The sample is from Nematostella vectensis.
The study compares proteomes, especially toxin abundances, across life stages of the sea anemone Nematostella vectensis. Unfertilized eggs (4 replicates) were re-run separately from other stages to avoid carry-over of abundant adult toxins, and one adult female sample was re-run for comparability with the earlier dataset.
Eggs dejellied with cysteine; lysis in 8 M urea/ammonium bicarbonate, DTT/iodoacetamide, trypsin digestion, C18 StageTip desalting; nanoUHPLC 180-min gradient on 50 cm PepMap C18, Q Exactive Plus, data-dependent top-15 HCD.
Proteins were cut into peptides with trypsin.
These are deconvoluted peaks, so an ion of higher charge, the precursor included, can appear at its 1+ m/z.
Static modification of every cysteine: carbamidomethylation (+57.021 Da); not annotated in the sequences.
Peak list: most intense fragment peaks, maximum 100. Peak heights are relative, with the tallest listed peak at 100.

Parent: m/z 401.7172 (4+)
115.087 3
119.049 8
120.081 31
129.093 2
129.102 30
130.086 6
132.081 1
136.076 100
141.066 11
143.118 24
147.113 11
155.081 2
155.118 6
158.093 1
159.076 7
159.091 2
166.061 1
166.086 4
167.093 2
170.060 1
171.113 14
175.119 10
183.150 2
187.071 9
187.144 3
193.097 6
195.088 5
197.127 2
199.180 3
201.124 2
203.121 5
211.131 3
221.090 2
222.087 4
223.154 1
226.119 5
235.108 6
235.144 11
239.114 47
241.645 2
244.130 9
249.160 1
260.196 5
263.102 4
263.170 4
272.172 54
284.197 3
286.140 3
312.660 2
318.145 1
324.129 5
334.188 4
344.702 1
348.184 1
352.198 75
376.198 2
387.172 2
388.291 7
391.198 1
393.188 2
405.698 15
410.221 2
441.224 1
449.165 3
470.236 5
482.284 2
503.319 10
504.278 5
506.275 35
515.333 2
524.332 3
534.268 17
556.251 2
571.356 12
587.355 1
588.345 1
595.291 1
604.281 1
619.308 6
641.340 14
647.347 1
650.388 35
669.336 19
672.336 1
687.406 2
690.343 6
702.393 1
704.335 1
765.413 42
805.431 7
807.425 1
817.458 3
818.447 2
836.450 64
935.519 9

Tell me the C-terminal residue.
Lysine, K.

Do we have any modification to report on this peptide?
No, none.

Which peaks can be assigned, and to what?
| m/z | ion |
|---|---|
| 147.113 | y1 |
| 260.196 | y2 |
| 388.291 | y3 |
| 503.319 | y4 |
| 650.388 | y5 |
| 765.413 | y6 |
| 836.450 | y7 |
| 935.519 | y8 |
| 239.114 | b2 |
| 352.198 | b3 |
| 506.275 | b5 |
| 669.336 | b6 |
| 129.102 | y1-18 |
| 130.086 | y1-17 |
| 818.447 | y7-18 |
| 334.188 | b3-18 |
| 641.340 | a6 |
| 143.118 | internal-VA-28 |
| 155.081 | internal-PG |
| 159.076 | internal-AD-28 |
| 171.113 | internal-VA |
| 187.071 | internal-AD |
| 193.097 | internal-GY-28 |
| 221.090 | internal-GY |
| 235.108 | internal-DF-28 |
| 244.130 | internal-DK |
| 263.102 | internal-DF |
| 286.140 | internal-VAD |
| 318.145 | internal-PGY |
| 391.198 | internal-FDK |
| 449.165 | internal-ADFD |
| 504.278 | internal-FDKI |
| 120.081 | imm. F |
| 136.076 | imm. Y |

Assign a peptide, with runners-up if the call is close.
THLPGYVADFDKIK, 0.99

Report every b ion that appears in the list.
b2, b3, b5 and b6.

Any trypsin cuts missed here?
1, located after K12.

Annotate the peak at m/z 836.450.
The m/z 836.450 peak is y7, meaning the last 7 residues (ADFDKIK), charge 1+.